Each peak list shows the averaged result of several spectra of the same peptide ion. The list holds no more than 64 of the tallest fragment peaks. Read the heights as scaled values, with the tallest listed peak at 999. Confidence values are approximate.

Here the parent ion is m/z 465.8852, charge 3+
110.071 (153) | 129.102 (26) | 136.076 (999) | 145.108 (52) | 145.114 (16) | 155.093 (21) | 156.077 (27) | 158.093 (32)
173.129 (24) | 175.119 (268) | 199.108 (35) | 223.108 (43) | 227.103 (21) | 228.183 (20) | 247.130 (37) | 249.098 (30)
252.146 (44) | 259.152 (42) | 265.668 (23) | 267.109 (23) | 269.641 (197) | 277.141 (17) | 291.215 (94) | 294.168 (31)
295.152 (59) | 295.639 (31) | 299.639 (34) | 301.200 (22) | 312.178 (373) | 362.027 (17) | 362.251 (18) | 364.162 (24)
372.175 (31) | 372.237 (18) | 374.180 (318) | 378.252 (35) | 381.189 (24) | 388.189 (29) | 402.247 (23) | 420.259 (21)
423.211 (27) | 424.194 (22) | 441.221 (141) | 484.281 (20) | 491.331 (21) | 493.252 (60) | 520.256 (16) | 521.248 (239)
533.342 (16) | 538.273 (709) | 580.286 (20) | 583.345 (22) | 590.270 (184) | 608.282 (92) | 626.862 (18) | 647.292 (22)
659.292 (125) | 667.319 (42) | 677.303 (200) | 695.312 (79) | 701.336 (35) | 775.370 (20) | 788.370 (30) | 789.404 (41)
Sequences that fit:
- [+144.1021]-NDFSSYPEHR	99%
Calculated mass: 1394.6337 Da; Backbone bonds with an ion: 9 of 9; Order not fixed by the main ion series: none
Fragment ions:
110.071,Imm-H
136.076,Imm-Y
145.108,cleaved tag
158.093,y1-NH3
175.119,y1
199.108,internal PE-CO
227.103,internal PE
249.098,internal EH-H2O
259.152,b1
267.109,internal EH
269.641,y4 2+
294.168,y2-H2O
295.152,y2-NH3
312.178,y2
364.162,internal PEH
374.180,b2
423.211,y3-H2O
424.194,y3-NH3
441.221,y3
493.252,a3
520.256,y4-H2O
521.248,b3
538.273,y4
580.286,a4
590.270,b4-H2O
608.282,b4
667.319,a5
677.303,b5-H2O
695.312,b5
701.336,y5
788.370,y6

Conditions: Material from Plasmodium falciparum was analysed. The technique used to fragment the peptides was HCD.